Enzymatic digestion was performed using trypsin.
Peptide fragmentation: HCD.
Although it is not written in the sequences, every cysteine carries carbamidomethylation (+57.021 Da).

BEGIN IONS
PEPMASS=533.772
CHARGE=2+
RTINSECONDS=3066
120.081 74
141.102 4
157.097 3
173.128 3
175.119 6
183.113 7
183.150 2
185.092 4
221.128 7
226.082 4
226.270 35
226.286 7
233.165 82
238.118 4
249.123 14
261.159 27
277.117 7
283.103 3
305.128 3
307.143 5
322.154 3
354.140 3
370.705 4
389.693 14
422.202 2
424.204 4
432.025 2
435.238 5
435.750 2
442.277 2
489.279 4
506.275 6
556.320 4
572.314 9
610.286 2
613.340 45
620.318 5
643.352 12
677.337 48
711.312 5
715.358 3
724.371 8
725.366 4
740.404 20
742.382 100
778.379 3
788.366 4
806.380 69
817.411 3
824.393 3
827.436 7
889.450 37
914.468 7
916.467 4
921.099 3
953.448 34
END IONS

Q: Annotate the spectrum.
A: 120.081 imm(F), 175.119 y1, 233.165 a2, 249.123 int(FE-CO), 261.159 b2, 277.117 int(FE), 305.128 y2-NH3, 322.154 y2, 435.238 y3, 442.277 y4-CH4SO, 506.275 y4, 556.320 y5-CH4SO, 613.340 y6-CH4SO, 620.318 y5, 677.337 y6, 742.382 y7-CH4SO, 788.366 y7-H2O, 806.380 y7, 889.450 y8-CH4SO, 953.448 y8

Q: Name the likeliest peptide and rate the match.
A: IFEGNALM(+15.99)R - almost certain, 99%

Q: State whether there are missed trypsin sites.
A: None present.

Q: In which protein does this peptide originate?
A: Uncharacterized protein (CHLRE_08g359750v5, A8JGF8, Chlamydomonas reinhardtii), residues 72 to 80 (not unique: other genes encoding it, 1).

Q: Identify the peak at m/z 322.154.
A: m/z: 322.154 | Ion: y2 | Description: the last 2 residues (MR), charge 1+

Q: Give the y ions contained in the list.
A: y1, y2, y3, y4, y5, y6, y7 and y8.